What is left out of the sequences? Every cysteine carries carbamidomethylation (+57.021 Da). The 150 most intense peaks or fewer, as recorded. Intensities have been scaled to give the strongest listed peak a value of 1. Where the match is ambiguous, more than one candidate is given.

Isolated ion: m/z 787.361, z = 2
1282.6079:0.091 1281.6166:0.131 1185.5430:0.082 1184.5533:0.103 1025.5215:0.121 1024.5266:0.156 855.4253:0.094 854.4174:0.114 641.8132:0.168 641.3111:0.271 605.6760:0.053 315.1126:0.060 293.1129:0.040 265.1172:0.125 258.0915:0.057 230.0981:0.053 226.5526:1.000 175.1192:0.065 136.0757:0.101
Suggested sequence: YEPCGLGQMYSLR, 0.90
Mods: only the fixed ones
Elemental formula: C68H104N18O21S2
Monoisotopic mass: 1572.7065 Da
Matched intensity: 58%
Protein match: Glycogen synthase (glgA, A0A1M7T4Q8)
Position in protein: 382-394
Organism: Fervidobacterium gondwanense
Precursor neutral mass: 1572.707 Da
Explained peaks:
ion	m/z
y11(2+)	641.3111
y11(2+) isotope	641.8132
y9	1024.5266
y11	1281.6166
a2	265.1172
y9 isotope	1025.5215
y7	854.4174
y10	1184.5533
Imm-Y	136.0757
y7 isotope	855.4253
y1	175.1192
internal PCG	315.1126
internal PC	258.0915
internal PC-28	230.0981
b2	293.1129

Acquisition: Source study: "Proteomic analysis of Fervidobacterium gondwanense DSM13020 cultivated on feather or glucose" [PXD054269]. Sample organism: Fervidobacterium gondwanense DSM 13020. Experimental condition: strain: DSM 13020; genome: CP126501. Digestion protease: trypsin. Mass spectrometer used: Orbitrap Exploris 480.